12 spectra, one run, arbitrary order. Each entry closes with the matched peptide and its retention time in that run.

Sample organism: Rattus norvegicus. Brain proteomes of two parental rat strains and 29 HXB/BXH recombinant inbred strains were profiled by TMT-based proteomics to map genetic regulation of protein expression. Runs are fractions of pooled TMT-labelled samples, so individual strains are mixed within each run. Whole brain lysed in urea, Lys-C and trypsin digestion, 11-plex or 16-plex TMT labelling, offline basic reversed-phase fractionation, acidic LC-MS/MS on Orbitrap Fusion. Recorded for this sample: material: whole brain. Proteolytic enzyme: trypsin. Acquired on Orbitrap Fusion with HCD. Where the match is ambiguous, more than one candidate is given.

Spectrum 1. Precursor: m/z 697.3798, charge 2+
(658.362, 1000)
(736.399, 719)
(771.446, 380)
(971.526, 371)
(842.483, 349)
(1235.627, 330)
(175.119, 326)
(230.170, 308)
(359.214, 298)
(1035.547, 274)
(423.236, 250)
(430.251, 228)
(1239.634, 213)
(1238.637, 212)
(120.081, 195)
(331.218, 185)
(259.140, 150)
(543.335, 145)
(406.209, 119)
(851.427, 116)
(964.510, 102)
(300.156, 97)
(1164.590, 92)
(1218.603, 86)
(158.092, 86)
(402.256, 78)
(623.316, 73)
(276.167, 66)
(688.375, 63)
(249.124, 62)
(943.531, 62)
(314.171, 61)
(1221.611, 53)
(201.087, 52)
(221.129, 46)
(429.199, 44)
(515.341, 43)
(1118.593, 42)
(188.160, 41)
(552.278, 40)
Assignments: 658.362 -> b4, 736.399 -> y6, 771.446 -> b5, 971.526 -> b7, 842.483 -> b6, 175.119 -> y1, 230.170 -> whole tag, 359.214 -> b1, 1035.547 -> y9, 423.236 -> y3, 430.251 -> b2, 120.081 -> immonium F, 331.218 -> a1, 259.140 -> y2-NH3, 543.335 -> b3, 406.209 -> y3-NH3, 851.427 -> y7, 964.510 -> y8, 300.156 -> internal-ALD, 158.092 -> y1-NH3, 402.256 -> a2, 623.316 -> y5, 276.167 -> y2, 688.375 -> precursor-H2O^2, 249.124 -> internal-FT, 943.531 -> a7, 314.171 -> internal-LAE, 201.087 -> internal-AE, 221.129 -> internal-FT-CO, 429.199 -> internal-DLAE, 515.341 -> a3, 1118.593 -> b8, 552.278 -> y4
Candidates, best first:
1. (+229.16)-EALDLAEFTR	0.99
Eluted at 43.8 min

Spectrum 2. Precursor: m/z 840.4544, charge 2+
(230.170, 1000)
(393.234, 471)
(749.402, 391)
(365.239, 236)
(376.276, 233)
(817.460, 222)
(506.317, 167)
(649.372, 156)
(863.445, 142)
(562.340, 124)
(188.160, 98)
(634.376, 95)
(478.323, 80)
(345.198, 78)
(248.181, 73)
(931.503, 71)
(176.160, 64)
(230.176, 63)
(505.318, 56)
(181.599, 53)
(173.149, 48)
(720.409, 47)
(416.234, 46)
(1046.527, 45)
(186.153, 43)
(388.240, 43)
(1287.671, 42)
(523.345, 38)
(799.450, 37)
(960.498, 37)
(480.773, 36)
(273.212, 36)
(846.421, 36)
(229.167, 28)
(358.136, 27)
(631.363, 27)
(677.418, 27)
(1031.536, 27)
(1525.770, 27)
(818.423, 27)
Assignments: 230.170 -> whole tag, 393.234 -> b1, 749.402 -> b4, 365.239 -> a1, 376.276 -> y1, 817.460 -> y6, 506.317 -> b2, 649.372 -> y4, 863.445 -> b5, 562.340 -> y3, 634.376 -> b3, 478.323 -> a2, 931.503 -> y7, 505.318 -> y2, 720.409 -> y5, 1046.527 -> y8, 1287.671 -> y10, 799.450 -> y6-H2O, 960.498 -> b6, 846.421 -> b5-NH3, 358.136 -> internal-QDN, 631.363 -> y4-H2O, 1031.536 -> b7
Candidates, best first:
1. (+229.16)-YLQDNPASGEK(+229.16)	0.99
Eluted at 25.4 min

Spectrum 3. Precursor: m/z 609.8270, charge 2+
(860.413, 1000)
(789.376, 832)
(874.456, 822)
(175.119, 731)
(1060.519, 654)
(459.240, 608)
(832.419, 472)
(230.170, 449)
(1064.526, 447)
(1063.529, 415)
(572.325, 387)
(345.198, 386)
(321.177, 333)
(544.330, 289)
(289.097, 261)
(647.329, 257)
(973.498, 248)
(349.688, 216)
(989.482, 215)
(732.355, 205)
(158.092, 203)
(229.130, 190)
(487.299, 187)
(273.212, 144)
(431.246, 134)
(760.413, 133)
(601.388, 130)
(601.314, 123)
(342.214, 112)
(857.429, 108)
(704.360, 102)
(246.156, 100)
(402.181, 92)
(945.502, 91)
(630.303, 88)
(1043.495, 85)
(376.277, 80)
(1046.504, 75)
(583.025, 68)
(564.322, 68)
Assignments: 860.413 -> b6, 789.376 -> b5, 874.456 -> y8, 175.119 -> y1, 459.240 -> b2, 832.419 -> a6, 230.170 -> whole tag, 572.325 -> b3, 345.198 -> b1, 544.330 -> a3, 289.097 -> internal-C(+57.02)GA, 647.329 -> y6, 973.498 -> b7, 732.355 -> b4, 158.092 -> y1-NH3, 229.130 -> y2-NH3, 487.299 -> y5, 431.246 -> a2, 760.413 -> y7, 601.314 -> precursor-NH3^2, 342.214 -> y3-NH3, 857.429 -> y8-NH3, 704.360 -> a4, 246.156 -> y2, 402.181 -> internal-IC(+57.02)GA, 945.502 -> a7, 630.303 -> y6-NH3
Candidates, best first:
1. (+229.16)-DNIC(+57.02)GALAR	0.99
Eluted at 23.4 min

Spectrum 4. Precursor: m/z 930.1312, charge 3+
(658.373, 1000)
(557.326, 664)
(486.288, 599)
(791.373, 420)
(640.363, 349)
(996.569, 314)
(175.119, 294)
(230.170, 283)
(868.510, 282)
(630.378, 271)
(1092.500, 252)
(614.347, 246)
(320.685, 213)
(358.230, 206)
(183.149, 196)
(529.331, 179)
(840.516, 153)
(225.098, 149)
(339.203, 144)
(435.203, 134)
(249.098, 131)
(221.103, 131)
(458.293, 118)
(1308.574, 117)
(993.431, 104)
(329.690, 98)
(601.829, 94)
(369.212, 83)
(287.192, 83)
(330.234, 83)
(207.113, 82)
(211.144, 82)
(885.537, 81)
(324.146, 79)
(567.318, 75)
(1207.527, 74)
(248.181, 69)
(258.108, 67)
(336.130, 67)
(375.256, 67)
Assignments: 658.373 -> b5, 557.326 -> b4, 486.288 -> b3, 791.373 -> y6, 640.363 -> b5-H2O, 996.569 -> b8, 175.119 -> y1, 230.170 -> whole tag, 868.510 -> b7, 630.378 -> a5, 1092.500 -> y9, 358.230 -> b2, 183.149 -> internal-PI-CO, 529.331 -> a4, 840.516 -> a7, 225.098 -> internal-HS, 339.203 -> internal-PIQ, 435.203 -> y3, 458.293 -> a3, 1308.574 -> y11, 993.431 -> y8, 601.829 -> b10-H2O^2, 287.192 -> b1, 330.234 -> a2, 211.144 -> internal-PI, 567.318 -> b9^2, 1207.527 -> y10, 258.108 -> internal-QE
Candidates, best first:
1. (+229.16)-GAQATPIQHSFLTDVSDVQEMER	0.99
Eluted at 45.5 min

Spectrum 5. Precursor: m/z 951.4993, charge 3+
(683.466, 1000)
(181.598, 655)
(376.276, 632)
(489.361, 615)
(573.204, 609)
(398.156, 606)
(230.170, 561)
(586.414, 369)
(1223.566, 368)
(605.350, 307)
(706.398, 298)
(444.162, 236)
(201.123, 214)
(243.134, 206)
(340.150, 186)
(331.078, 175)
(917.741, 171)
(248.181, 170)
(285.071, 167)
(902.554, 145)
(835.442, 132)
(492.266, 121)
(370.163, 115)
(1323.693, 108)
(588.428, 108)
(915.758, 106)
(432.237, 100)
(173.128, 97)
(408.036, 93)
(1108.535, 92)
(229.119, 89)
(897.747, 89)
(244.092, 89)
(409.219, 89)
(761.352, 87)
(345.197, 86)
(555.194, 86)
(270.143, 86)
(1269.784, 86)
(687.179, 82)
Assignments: 376.276 -> y1, 489.361 -> y2, 230.170 -> whole tag, 1223.566 -> b9, 605.350 -> b3, 706.398 -> b4, 902.554 -> y6, 835.442 -> b5, 492.266 -> b2, 588.428 -> y3, 1108.535 -> b8, 345.197 -> b1
Candidates, best first:
1. (+229.16)-DFLTEDSADLDSIEAVANEVLK(+229.16)	0.99
Eluted at 65.2 min

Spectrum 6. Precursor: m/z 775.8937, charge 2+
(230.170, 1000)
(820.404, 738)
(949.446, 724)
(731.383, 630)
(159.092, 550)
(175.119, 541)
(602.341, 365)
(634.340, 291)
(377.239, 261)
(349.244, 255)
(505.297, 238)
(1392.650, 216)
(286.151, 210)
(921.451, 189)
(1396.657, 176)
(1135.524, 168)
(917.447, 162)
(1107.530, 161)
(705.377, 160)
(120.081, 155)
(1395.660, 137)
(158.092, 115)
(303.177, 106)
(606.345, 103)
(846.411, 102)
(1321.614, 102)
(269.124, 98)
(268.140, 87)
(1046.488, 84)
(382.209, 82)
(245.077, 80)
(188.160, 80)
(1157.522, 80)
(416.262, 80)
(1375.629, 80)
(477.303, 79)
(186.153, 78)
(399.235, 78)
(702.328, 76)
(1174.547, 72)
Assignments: 230.170 -> whole tag, 820.404 -> b5, 949.446 -> b6, 731.383 -> y5, 159.092 -> immonium W, 175.119 -> y1, 602.341 -> y4, 634.340 -> b3, 377.239 -> b1, 349.244 -> a1, 505.297 -> b2, 286.151 -> y2-NH3, 921.451 -> a6, 1135.524 -> b7, 917.447 -> y7, 1107.530 -> a7, 705.377 -> b4, 120.081 -> immonium F, 158.092 -> y1-NH3, 303.177 -> y2, 606.345 -> a3, 846.411 -> y6, 1046.488 -> y8, 245.077 -> internal-DE, 1157.522 -> y9-NH3, 416.262 -> y3, 477.303 -> a2, 399.235 -> y3-NH3, 1174.547 -> y9
Candidates, best first:
1. (+229.16)-FQEADEWLQR	0.99
Eluted at 42.7 min

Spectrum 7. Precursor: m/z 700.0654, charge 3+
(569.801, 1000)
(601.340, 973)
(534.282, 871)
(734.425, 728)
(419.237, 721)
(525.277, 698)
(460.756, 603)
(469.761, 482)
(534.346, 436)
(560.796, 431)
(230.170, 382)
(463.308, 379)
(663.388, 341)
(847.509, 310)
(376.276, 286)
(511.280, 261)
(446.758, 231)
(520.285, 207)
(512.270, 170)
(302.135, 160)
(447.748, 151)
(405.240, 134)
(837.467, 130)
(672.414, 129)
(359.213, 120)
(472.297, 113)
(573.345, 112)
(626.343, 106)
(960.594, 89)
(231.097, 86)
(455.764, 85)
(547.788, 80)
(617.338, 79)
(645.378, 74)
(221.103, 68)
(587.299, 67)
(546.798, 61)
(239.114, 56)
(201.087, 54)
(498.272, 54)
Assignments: 569.801 -> b8^2, 601.340 -> b3, 534.282 -> b7^2, 734.425 -> y5, 419.237 -> b5^2, 525.277 -> b7-H2O^2, 460.756 -> b6-H2O^2, 469.761 -> b6^2, 534.346 -> y3, 560.796 -> b8-H2O^2, 230.170 -> whole tag, 463.308 -> y2, 663.388 -> y4, 847.509 -> y6, 376.276 -> y1, 302.135 -> internal-TEA, 837.467 -> b5, 359.213 -> b1, 472.297 -> b2, 573.345 -> a3, 626.343 -> b9^2, 960.594 -> y7, 231.097 -> internal-TE, 617.338 -> b9-H2O^2, 645.378 -> y4-H2O, 221.103 -> internal-HT-H2O, 239.114 -> internal-HT, 201.087 -> internal-EA
Candidates, best first:
1. (+229.16)-ELEVHTEALIAEASK(+229.16)	0.99
Eluted at 42.8 min

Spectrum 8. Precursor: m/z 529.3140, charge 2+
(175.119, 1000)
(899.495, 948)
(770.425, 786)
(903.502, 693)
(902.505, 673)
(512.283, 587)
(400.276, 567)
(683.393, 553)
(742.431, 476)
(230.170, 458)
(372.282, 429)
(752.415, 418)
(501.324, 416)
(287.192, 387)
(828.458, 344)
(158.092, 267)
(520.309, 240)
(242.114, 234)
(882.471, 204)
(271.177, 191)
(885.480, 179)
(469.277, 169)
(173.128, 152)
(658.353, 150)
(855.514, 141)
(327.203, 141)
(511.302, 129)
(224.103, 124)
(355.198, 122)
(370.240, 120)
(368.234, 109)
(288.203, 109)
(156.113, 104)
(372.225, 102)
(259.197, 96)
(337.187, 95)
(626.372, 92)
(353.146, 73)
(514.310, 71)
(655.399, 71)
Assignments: 175.119 -> y1, 770.425 -> b6, 512.283 -> y5-NH3, 400.276 -> b2, 683.393 -> b5, 742.431 -> a6, 230.170 -> whole tag, 372.282 -> a2, 752.415 -> b6-H2O, 501.324 -> a3, 287.192 -> b1, 158.092 -> y1-NH3, 520.309 -> precursor-H2O^2, 242.114 -> internal-PGS, 271.177 -> y2-NH3, 658.353 -> y6, 224.103 -> internal-PGS-H2O, 355.198 -> internal-PGSL, 288.203 -> y2, 259.197 -> a1, 626.372 -> b4, 655.399 -> a5
Candidates, best first:
1. (+229.16)-GIEPGSLR	0.99
Eluted at 21.4 min

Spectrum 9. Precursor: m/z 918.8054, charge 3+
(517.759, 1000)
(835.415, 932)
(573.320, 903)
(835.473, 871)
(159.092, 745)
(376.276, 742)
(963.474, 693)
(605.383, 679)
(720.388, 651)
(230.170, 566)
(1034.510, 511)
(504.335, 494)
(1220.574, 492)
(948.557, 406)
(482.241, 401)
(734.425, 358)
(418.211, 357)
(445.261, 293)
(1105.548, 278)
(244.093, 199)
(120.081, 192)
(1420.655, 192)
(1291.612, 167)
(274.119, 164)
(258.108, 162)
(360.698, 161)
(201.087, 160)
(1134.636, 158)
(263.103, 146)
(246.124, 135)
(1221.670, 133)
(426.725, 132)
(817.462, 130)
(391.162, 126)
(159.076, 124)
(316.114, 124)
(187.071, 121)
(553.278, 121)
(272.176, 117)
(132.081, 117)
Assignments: 835.415 -> b5, 573.320 -> b3, 835.473 -> y5, 159.092 -> immonium W, 376.276 -> y1, 963.474 -> b6, 605.383 -> y3, 720.388 -> b4, 230.170 -> whole tag, 1034.510 -> b7, 504.335 -> y2, 1220.574 -> b9, 948.557 -> y6, 734.425 -> y4, 445.261 -> b2, 1105.548 -> b8, 244.093 -> internal-DQ, 120.081 -> immonium F, 1420.655 -> b11, 1291.612 -> b10, 274.119 -> internal-SW, 258.108 -> internal-AAD, 201.087 -> internal-AE, 1134.636 -> y7, 263.103 -> internal-FD, 246.124 -> internal-SW-CO, 1221.670 -> y8, 817.462 -> y5-H2O, 391.162 -> internal-QFD, 159.076 -> internal-AD-CO, 316.114 -> internal-DAE, 187.071 -> internal-AD
Candidates, best first:
1. (+229.16)-SQQFDQAADAELSWITETQK(+229.16)	0.99
Eluted at 57.6 min

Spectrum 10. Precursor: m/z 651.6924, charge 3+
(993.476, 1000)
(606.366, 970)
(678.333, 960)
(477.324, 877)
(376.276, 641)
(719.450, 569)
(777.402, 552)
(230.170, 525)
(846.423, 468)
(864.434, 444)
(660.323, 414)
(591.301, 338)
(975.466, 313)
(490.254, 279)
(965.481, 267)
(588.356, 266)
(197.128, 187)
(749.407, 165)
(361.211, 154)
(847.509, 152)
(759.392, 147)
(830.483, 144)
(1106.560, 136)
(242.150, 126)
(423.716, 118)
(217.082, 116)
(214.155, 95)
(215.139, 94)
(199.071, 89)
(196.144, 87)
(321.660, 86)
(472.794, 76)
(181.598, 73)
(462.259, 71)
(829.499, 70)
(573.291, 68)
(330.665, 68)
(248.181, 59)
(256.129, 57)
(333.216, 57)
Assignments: 993.476 -> b7, 606.366 -> y3, 678.333 -> b4, 477.324 -> y2, 376.276 -> y1, 719.450 -> y4, 777.402 -> b5, 230.170 -> whole tag, 846.423 -> b6-H2O, 864.434 -> b6, 660.323 -> b4-H2O, 591.301 -> b3, 975.466 -> b7-H2O, 490.254 -> b2, 965.481 -> a7, 588.356 -> y3-H2O, 749.407 -> a5, 361.211 -> b1, 847.509 -> y5, 759.392 -> b5-H2O, 830.483 -> y5-NH3, 1106.560 -> b8, 242.150 -> internal-IQ, 217.082 -> internal-SE, 214.155 -> internal-IQ-CO, 199.071 -> internal-SE-H2O, 462.259 -> a2, 829.499 -> y5-H2O, 573.291 -> b3-H2O, 333.216 -> a1
Candidates, best first:
1. (+229.16)-METSVSEIQIETK(+229.16)	0.99
Eluted at 38.5 min

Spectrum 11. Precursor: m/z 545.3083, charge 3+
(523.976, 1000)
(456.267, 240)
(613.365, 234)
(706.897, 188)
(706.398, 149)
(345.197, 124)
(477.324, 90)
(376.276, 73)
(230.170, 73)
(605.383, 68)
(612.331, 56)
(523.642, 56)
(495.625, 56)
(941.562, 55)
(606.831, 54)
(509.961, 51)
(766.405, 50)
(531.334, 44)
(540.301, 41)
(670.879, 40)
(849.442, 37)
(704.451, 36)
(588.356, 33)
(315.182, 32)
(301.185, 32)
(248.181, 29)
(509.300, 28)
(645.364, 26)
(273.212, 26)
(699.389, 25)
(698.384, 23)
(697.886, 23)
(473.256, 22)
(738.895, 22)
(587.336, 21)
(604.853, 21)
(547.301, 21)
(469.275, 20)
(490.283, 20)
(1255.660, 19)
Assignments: 523.976 -> precursor-CH4SO^3, 613.365 -> y9-CH4SO^2, 345.197 -> b1, 477.324 -> y2, 376.276 -> y1, 230.170 -> whole tag, 605.383 -> y3, 612.331 -> b3-NH3, 941.562 -> y7-CH4SO, 766.405 -> b5-NH3, 704.451 -> y4, 588.356 -> y3-NH3, 315.182 -> b3^2, 645.364 -> y9^2, 473.256 -> b2
Candidates, best first:
1. (+229.16)-DQRPGM(+15.99)VQTK(+229.16)	0.99
Eluted at 11.4 min

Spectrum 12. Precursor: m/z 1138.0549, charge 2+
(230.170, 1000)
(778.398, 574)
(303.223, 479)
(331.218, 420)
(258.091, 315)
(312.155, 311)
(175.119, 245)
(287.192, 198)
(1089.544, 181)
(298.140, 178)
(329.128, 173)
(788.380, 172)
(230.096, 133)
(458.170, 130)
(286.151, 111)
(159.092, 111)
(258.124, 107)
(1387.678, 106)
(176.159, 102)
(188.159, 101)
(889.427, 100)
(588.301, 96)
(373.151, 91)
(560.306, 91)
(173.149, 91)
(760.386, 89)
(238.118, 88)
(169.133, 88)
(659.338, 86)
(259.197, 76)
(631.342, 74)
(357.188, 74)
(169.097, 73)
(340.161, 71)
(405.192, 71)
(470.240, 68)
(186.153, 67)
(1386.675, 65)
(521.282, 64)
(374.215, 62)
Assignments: 230.170 -> whole tag, 778.398 -> y6, 303.223 -> a1, 331.218 -> b1, 258.091 -> internal-PC(+57.02), 312.155 -> internal-PVD, 175.119 -> y1, 1089.544 -> y9, 298.140 -> internal-PAE, 329.128 -> internal-PC(+57.02)A, 788.380 -> b5, 230.096 -> internal-PC(+57.02)-CO, 458.170 -> internal-PC(+57.02)AE, 286.151 -> y2-NH3, 159.092 -> immonium W, 258.124 -> internal-WA, 1387.678 -> y12 13C, 889.427 -> b6, 588.301 -> b3, 373.151 -> internal-DWA, 560.306 -> a3, 760.386 -> a5, 659.338 -> b4, 631.342 -> a4, 357.188 -> y3-NH3, 169.097 -> internal-PA, 405.192 -> internal-WAF, 1386.675 -> y12, 521.282 -> y4, 374.215 -> y3
Candidates, best first:
1. (+229.16)-TPC(+57.02)AETPAEPVDWAFAQR	0.99
Eluted at 44.1 min